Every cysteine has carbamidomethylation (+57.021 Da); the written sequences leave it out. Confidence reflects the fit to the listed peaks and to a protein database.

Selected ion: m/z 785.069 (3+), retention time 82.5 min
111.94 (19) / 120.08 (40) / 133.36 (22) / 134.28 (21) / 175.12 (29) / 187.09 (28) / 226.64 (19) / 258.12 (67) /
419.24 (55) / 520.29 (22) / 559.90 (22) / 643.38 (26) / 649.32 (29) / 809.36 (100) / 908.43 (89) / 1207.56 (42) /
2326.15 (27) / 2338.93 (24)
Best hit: AWLDTITVFVGEIVCETPFR
ID confidence: 90%
Modified residues: only the fixed ones
Chemical formula: C109H165N25O31S
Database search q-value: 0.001
Neutral mass: 2352.185 Da
Residues whose order the peaks leave open: A1-W2, L3-V10, G11-I13, P18-F19
Annotation:
y6: 809.36
y7: 908.43
b2: 258.12
y3: 419.24
y10: 1207.56
immonium F: 120.08
y5: 649.32
y1: 175.12
y4: 520.29

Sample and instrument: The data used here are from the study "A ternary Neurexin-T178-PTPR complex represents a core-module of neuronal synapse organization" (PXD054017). Organisms in this study: Mus musculus and Rattus norvegicus. Sample conditions: genotype: T178B knockdown (shRNA); treatment: affinity purification with anti-PTPRS; method: Q Exactive HF-X, HCD top25. Digest: trypsin.